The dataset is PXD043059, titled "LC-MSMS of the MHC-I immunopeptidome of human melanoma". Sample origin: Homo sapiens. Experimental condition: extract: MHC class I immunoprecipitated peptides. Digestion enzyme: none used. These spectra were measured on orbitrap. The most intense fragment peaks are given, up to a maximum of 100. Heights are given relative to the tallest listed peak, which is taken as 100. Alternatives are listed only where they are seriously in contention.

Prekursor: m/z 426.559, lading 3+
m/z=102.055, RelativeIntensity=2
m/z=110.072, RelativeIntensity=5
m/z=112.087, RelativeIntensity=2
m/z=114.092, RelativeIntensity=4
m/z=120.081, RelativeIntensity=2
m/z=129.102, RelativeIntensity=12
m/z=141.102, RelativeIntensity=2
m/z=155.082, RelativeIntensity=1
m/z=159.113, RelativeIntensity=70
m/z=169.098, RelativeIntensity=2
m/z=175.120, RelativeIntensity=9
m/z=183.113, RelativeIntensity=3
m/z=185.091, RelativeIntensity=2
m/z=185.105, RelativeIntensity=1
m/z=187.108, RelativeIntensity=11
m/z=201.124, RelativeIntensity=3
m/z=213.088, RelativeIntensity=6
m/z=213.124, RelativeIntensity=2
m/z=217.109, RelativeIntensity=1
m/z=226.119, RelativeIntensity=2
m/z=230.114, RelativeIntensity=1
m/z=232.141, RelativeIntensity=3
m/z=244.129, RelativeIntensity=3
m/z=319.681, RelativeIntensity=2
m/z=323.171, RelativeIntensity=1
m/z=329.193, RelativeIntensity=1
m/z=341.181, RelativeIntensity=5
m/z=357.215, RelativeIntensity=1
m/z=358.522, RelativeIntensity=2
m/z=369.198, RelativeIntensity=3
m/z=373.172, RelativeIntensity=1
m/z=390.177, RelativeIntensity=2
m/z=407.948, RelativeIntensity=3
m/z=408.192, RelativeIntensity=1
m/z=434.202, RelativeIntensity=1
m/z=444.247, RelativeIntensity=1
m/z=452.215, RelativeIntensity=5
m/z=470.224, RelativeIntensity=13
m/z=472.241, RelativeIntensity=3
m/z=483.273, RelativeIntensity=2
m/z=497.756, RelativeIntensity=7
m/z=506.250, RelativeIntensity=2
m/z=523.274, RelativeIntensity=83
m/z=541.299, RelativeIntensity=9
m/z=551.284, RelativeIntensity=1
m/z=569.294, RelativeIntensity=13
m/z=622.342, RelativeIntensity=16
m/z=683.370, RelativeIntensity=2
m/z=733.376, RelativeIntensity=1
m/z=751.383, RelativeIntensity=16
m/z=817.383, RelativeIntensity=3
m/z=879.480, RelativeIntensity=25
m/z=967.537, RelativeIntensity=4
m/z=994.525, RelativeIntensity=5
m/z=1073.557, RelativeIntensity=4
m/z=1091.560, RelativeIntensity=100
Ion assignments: 1091.560 is y10, 523.274 is y5, 159.113 is a2, 879.480 is y8, 622.342 is y6, 751.383 is y7, 470.224 is internal-PDKE, 569.294 is internal-PDKEV, 187.108 is b2, 175.120 is y1, 497.756 is y9^2, 213.088 is internal-PD, 341.181 is internal-PDK, 110.072 is imm(H), 1073.557 is y10-H2O, 369.198 is y3, 232.141 is y2, 472.241 is internal-DKEV, 244.129 is internal-DK, 185.091 is internal-PD-CO, 112.087 is imm(R-NH3), 506.250 is y5-NH3, 169.098 is b2-H2O, 102.055 is imm(E), 155.082 is internal-PG, 357.215 is internal-KEV, 373.172 is internal-DKE, 185.105 is y3^2, 733.376 is y7-H2O
Sequence: SVPDKEVPGHGR (0.99)
PTMs: none
Calculated monoisotopic mass: 1276.6524 Da
Cleavages seen: 9 of 11
Protein match: Holliday junction recognition protein (HJURP, Q8NCD3)
Observed mass: 1276.655 Da
Order not fixed by the main ion series: S1-V2, P8-G9